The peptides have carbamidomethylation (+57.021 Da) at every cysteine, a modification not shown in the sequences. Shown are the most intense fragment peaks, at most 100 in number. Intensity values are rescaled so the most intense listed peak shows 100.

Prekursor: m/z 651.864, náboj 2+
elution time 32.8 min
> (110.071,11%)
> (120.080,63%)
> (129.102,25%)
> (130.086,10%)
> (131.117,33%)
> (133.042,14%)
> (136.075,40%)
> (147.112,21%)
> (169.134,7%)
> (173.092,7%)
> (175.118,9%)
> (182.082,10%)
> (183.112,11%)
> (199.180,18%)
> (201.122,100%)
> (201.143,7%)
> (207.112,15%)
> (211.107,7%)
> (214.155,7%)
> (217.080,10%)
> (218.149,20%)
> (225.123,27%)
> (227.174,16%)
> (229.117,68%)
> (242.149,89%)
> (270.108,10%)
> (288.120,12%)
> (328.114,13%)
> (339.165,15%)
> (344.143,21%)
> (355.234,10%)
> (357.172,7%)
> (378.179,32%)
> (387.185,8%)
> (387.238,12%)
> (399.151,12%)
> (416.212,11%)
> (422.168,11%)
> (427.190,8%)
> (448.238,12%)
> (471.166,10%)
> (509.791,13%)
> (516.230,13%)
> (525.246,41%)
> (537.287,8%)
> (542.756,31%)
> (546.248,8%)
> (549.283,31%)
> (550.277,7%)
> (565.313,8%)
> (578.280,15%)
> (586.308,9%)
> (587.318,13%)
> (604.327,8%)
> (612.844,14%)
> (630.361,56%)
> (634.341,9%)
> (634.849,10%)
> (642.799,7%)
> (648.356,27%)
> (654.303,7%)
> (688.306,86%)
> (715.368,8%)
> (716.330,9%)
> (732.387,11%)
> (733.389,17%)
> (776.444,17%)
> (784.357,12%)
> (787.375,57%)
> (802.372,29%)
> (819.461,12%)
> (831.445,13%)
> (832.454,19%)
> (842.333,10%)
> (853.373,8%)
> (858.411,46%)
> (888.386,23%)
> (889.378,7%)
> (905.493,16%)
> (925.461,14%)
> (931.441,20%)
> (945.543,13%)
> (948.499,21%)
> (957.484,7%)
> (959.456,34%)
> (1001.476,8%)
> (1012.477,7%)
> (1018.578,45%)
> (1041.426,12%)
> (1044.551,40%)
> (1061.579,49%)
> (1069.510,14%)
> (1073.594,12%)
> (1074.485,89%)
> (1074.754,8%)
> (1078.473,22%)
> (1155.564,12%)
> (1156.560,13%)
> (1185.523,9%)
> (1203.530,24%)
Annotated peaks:
147.112: y1 +K
218.149: y2 +A
448.238: y4 +TE
549.283: y5 +T
648.356: y6 +V
819.461: y7 +K(carb)
948.499: y8 +E
1061.579: y9 +L
242.149: b2 +LQ
355.234: b3 +L
129.102: y1-H2O
130.086: y1-NH3
201.122: y2-NH3
1044.551: y9-NH3
225.123: b2-NH3
214.155: a2
Assignment: LQLEK(carb)VTTEAK [good, 90%]
Modified residues: carbamylation on K5
Elemental formula: C56H99N15O20
Theoretical neutral mass: 1301.7191 Da
Share of listed intensity explained: 24%
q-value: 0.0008
Precursor neutral mass: 1301.713 Da
Order not shown by the fragments: L1-Q2, T8-E9

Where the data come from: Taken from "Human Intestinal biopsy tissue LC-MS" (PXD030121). Sample origin: Homo sapiens. Proteomic analysis of colon biopsy tissue from ulcerative colitis patients, comparing responders and non-responders to infliximab, and severe versus mild disease without infliximab history. The aim is to identify candidate drug targets and predictors of non-response to infliximab. Conditions of this sample: material: colon biopsy tissue; clinical group: severe ulcerative colitis; treatment: none (no infliximab history). Enzymatic digestion was performed using trypsin. Mass spectrometer: Orbitrap Exploris 480. Fragmentation method: HCD.